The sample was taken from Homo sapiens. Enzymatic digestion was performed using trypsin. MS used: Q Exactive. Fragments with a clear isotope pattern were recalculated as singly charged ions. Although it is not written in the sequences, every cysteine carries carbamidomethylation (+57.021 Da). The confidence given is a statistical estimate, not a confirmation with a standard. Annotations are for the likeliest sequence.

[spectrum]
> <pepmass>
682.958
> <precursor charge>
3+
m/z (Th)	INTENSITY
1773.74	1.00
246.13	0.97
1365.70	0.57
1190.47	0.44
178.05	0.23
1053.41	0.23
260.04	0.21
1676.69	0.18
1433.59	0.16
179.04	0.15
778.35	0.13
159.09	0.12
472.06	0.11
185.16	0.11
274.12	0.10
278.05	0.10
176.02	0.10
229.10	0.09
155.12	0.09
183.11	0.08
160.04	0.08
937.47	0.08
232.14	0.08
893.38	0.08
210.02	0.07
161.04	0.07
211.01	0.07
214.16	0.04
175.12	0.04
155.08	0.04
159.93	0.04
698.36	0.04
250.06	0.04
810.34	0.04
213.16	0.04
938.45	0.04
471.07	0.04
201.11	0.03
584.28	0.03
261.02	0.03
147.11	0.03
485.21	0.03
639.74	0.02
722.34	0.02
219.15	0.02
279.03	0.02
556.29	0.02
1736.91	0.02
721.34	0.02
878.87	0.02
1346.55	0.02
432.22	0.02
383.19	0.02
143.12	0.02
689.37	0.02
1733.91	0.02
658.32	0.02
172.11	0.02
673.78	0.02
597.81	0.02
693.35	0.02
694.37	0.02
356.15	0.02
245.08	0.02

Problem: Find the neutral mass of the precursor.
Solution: Subtract 1.00728 from the m/z and multiply the result by 3: 2045.852 Da.

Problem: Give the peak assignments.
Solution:
y1 +R 175.12
y2 +G 232.14
y4 +AE 432.22
y7 +SVC 778.35
y8 +D 893.38
y9 +C 1053.41
y10 +H 1190.47
y12 +GV 1346.55
y12 2+ 673.78
y13 +S 1433.59
y14 2+ +W 810.34
y15 +G 1676.69
y16 +P 1773.74
b2 +CL 274.12
y16-NH3 2+ 878.87
a2 246.13
internal PG 155.08
internal PGWSG 485.21
internal PGWSGV 584.28
imm(W) 159.09

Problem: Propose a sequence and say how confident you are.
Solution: CLPGWSGVHCDSVCAEGR (confidence 99%)

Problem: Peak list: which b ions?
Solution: b2.

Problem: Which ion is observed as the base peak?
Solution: m/z 1773.74 represents y16, namely the last 16 residues (PGWSGVHCDSVCAEGR), charge 1+.

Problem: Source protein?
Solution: Multiple epidermal growth factor-like domains protein 10 (MEGF10, Q96KG7), residues 559 to 576.